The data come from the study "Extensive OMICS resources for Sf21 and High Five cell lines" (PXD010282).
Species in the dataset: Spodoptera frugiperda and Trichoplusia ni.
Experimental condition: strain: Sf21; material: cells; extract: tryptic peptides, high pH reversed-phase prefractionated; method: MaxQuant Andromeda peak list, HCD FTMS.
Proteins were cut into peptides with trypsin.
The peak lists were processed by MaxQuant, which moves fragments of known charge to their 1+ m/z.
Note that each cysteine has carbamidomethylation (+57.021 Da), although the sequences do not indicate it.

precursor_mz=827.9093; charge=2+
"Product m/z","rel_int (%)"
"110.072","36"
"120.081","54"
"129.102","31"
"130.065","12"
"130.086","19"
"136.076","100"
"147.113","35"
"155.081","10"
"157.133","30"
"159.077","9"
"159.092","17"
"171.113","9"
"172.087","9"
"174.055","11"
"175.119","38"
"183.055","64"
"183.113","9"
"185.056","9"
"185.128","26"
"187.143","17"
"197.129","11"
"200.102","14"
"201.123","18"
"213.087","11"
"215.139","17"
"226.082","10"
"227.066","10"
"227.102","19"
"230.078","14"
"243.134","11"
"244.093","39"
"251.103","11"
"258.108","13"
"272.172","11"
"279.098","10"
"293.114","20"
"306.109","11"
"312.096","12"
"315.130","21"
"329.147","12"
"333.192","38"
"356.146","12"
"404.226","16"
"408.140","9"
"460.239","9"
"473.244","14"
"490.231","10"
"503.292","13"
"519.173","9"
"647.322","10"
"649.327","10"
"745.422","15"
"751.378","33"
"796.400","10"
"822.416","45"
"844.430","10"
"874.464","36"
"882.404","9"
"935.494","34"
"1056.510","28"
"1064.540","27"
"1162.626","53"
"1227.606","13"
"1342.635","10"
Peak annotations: 147.11 -> y1; 333.19 -> y2; 751.38 -> y5; 822.42 -> y6; 935.49 -> y7; 1064.54 -> y8; 1227.61 -> y9; 1342.64 -> y10; 185.13 -> b2; 129.10 -> y1-H2O; 130.09 -> y1-NH3; 647.32 -> y4-NH3; 157.13 -> a2; 315.13 -> int(AQD); 408.14 -> int(DYE); 490.23 -> int(LASW(diox)); 136.08 -> imm Y; 159.09 -> imm W
Match: LAQDYELASW(diox)LWK
Match confidence: 85%
Also possible: other (confidence 15%)
PTMs: dioxidation on W10
Molecular formula: C78H111N17O23
Mass error: +0.1 ppm
Intensity explained: 39%
Bonds covered: 9 of 12
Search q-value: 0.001
Taxon: Spodoptera frugiperda